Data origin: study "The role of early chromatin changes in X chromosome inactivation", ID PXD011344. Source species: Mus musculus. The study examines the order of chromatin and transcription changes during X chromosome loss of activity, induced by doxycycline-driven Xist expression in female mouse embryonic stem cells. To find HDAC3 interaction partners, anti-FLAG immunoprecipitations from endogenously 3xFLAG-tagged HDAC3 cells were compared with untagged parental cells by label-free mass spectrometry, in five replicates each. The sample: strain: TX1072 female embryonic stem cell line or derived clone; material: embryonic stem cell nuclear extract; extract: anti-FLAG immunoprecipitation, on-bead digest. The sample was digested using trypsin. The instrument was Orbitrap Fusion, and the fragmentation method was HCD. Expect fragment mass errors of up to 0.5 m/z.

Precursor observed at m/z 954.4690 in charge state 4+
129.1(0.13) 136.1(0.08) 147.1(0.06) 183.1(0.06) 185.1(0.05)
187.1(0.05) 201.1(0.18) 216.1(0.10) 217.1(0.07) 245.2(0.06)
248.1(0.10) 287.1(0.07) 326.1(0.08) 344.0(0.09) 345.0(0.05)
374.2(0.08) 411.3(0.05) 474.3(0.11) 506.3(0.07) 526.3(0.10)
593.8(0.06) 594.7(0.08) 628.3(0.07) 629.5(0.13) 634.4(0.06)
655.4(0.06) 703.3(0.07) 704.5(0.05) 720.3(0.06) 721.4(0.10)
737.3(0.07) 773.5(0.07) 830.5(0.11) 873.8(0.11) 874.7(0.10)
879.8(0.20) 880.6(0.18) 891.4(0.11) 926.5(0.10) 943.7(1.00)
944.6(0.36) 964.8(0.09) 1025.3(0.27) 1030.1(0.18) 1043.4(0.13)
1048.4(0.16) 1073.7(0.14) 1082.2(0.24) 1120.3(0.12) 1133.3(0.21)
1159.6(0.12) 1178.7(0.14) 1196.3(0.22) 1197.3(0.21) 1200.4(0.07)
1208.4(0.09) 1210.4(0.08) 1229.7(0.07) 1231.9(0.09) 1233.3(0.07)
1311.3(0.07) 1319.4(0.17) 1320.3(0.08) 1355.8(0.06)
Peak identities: 943.7 (y17²⁺) | 1025.3 (y18²⁺) | 1082.2 (y19²⁺) | 1196.3 (y32³⁺) | 879.8 (y23³⁺) | 201.1 (a2) | 1319.4 (y23²⁺) | 1048.4 (y28³⁺) | 129.1 (y1-H2O) | 1159.6 (b11-H2O) | 830.5 (y15²⁺) | 474.3 (y4) | 526.3 (b5-H2O) | 248.1 (y2) | 964.8 (b17²⁺) | 344.0 (b3) | 326.1 (b3-H2O) | 136.1 (Y immonium) | 703.3 (y6) | 593.8 (y10²⁺) | 655.4 (b6-NH3) | 147.1 (y1)
Proposed peptides:
1. EVDISKPGFGFPFETNYPEDSGVDVRDLNDLITK selected as M+1 [80%]
Measured neutral mass: 3813.847 Da (M+1 peak)